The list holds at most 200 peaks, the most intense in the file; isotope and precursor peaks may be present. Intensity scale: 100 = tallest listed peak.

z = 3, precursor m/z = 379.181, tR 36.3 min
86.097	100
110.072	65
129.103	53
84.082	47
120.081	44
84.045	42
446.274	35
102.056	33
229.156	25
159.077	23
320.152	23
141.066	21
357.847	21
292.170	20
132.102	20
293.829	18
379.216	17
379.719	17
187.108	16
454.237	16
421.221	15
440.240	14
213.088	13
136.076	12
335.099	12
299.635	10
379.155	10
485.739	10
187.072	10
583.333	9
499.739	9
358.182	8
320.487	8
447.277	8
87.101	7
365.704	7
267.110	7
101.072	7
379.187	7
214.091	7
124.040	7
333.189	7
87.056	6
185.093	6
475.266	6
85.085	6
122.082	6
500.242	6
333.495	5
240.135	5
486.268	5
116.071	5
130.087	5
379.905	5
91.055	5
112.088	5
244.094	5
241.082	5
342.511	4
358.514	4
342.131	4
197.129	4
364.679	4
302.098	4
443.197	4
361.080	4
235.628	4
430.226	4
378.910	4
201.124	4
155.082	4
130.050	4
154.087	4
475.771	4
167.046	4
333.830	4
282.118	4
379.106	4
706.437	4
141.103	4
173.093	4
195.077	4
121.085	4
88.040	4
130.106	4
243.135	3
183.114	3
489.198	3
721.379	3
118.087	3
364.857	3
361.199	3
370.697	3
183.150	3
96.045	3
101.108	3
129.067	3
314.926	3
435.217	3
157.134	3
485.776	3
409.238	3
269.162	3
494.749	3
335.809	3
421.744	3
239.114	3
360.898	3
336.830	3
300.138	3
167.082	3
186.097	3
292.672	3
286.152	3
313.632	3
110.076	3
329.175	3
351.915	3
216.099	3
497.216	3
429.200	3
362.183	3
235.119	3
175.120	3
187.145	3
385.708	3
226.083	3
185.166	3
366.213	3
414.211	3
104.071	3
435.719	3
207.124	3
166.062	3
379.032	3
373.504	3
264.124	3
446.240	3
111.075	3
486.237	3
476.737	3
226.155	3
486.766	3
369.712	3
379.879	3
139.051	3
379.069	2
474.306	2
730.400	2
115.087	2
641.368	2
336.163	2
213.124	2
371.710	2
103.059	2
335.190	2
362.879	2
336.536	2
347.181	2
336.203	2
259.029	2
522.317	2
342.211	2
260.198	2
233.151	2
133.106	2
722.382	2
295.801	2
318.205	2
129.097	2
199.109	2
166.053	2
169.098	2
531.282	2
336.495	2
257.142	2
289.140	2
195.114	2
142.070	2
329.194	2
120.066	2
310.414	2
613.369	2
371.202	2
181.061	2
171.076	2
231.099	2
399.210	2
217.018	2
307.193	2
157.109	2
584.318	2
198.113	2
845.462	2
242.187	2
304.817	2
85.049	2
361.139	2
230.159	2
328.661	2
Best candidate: M(ox)EEFHGRTL
Confidence: confident, 99%
Modified residues: oxidation on M1
Monoisotopic mass: 1134.5128 Da
Backbone bonds with an ion: 7 of 8
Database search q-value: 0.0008
Observed mass: 1134.521 Da
Annotated peaks: imm E-H2O (84.045); imm E-H2O isotope (85.049); imm L/I (86.097); imm L/I isotope (87.101); imm E (102.056); imm E isotope (103.059); imm H (110.072); imm H isotope (111.075); imm R-NH3 (112.088); imm F (120.081); imm F isotope (121.085); y1 (132.102); y1 isotope (133.106); b2-CH4SO (213.088); y2 (233.151); y5++ (292.170); y5++ isotope (292.672); b3-CH4SO (342.131); precursor-CH4SO+++ (357.847); precursor-CH4SO+++ isotope (358.182); precursor-CH4SO+++ 2nd isotope (358.514); y6++ (365.704); precursor-NH3+++ (373.504); y7-H2O++ (421.221); y7++ (430.226); y4 (446.274); y4 isotope (447.277); y8-H2O++ (485.739); y8-H2O++ isotope (486.237); b4-CH4SO (489.198); y8++ (494.749); y5 (583.333); y6 (730.400)

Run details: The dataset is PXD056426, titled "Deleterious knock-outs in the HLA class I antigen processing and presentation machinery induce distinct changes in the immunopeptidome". The biological source of the sample is Homo sapiens. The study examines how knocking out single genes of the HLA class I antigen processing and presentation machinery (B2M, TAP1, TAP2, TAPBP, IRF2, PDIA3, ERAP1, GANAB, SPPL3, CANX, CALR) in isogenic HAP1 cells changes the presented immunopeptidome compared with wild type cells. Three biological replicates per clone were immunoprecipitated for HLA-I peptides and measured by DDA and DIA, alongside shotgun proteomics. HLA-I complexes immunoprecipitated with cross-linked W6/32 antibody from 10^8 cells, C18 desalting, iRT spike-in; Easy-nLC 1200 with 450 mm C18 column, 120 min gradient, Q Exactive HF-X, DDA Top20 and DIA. Data were acquired on peptides that had not been treated with a protease. The fragments were produced by HCD.